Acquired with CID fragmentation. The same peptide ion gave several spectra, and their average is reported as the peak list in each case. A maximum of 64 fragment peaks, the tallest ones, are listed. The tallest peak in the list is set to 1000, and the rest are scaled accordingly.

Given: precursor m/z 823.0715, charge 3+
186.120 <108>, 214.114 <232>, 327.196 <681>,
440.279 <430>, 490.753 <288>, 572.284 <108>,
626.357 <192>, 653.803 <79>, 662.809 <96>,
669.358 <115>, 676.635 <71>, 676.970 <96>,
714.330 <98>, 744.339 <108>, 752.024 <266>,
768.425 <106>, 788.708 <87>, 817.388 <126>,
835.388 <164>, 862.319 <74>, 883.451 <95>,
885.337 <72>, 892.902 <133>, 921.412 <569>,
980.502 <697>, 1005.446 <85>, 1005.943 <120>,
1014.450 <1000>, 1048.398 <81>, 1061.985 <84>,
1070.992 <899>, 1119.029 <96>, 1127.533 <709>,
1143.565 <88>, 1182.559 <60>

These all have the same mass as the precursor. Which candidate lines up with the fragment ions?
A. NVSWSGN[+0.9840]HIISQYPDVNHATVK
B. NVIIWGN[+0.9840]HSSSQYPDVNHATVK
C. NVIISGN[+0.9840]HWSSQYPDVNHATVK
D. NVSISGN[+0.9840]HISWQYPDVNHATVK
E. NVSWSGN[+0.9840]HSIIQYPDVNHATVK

Answer: B

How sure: 95%
Annotation:
ion	m/z
a2	186.120
b2	214.114
b3	327.196
b4	440.279
y9++	490.753
y10++	572.284
b5	626.357
b12-H2O++	653.803
b12++	662.809
y6	669.358
y19+++	714.330
b13++	744.339
y20+++	752.024
y7	768.425
parent-NH3+++	817.388
y15++	835.388
y8	883.451
y16++	892.902
y17++	921.412
y9	980.502
y18-NH3++	1005.943
y18++	1014.450
y19-H2O++	1061.985
y19++	1070.992
y20-NH3++	1119.029
y20++	1127.533
y10	1143.565